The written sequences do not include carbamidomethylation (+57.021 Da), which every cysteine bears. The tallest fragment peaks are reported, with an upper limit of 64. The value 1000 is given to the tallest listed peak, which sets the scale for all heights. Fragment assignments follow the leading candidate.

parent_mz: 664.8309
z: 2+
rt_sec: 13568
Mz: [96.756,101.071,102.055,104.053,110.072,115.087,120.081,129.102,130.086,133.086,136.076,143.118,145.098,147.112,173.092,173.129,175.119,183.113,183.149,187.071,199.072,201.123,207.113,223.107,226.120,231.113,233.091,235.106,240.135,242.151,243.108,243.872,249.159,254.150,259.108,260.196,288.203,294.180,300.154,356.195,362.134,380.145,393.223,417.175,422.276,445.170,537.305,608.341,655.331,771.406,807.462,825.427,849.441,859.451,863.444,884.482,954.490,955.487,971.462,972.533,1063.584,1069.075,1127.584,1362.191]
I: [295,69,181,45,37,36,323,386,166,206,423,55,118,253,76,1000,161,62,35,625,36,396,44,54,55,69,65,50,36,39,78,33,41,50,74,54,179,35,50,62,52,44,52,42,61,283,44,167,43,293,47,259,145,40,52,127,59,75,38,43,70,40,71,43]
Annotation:
147.112,y1 +K
294.180,y2 +F
422.276,y3 +K
537.305,y4 +D
608.341,y5 +A
771.406,y6 +Y
884.482,y7 +I
259.108,b2 +[Gln->pyro-Glu]-QF
445.170,b4 +GE
129.102,y1-H2O
130.086,y1-NH3
231.113,a2
417.175,a4
300.154,int GEI
101.071,immonium Q
102.055,immonium E
120.081,immonium F
136.076,immonium Y
Candidate sequences:
#1 [Gln->pyro-Glu]-QFGEIYADKFK (99%)
Modified residues: cyclisation to pyroglutamate on the N-terminus; Theoretical neutral mass: 1327.6449 Da; Precursor mass error: +1.8 ppm; Explained intensity: 37%; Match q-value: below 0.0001; Measured neutral mass: 1327.647 Da; Residues the ladder does not order: Q1-F2, G3-E4

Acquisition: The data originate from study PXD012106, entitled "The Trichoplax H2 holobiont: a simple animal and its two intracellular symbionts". Sample organism: Trichoplax sp. H2. Sample details: material: whole animals. Peptides were generated by digestion with trypsin. Spectra were recorded on Q Exactive using HCD fragmentation.